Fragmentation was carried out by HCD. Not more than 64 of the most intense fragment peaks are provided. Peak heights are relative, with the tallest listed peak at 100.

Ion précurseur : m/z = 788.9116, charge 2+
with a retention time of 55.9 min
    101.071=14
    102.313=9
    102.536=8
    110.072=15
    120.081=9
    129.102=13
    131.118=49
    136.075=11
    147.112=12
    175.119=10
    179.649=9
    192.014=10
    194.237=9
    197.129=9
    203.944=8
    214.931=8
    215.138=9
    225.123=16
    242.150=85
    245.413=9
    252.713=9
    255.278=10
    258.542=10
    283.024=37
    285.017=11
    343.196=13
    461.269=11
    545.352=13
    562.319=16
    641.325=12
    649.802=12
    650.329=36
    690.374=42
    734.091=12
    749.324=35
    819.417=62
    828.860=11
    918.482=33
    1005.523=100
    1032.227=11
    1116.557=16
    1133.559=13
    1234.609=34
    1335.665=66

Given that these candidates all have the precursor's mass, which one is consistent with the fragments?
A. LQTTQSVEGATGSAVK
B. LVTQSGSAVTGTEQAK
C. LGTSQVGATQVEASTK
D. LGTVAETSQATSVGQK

It is A, LQTTQSVEGATGSAVK. The matched b and y ions number 13 for A, 1 for B, 1 for C and 2 for D.

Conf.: 99%
Labelled peaks:
1005.523 y11
242.150 b2
1335.665 y14
819.417 y9
690.374 y8
1234.609 y13
918.482 y10
225.123 b2-NH3
562.319 y6
1116.557 b11
101.071 Imm-Q
1133.559 y12
343.196 b3
129.102 y1-H2O
641.325 b6-H2O
147.112 y1
461.269 y5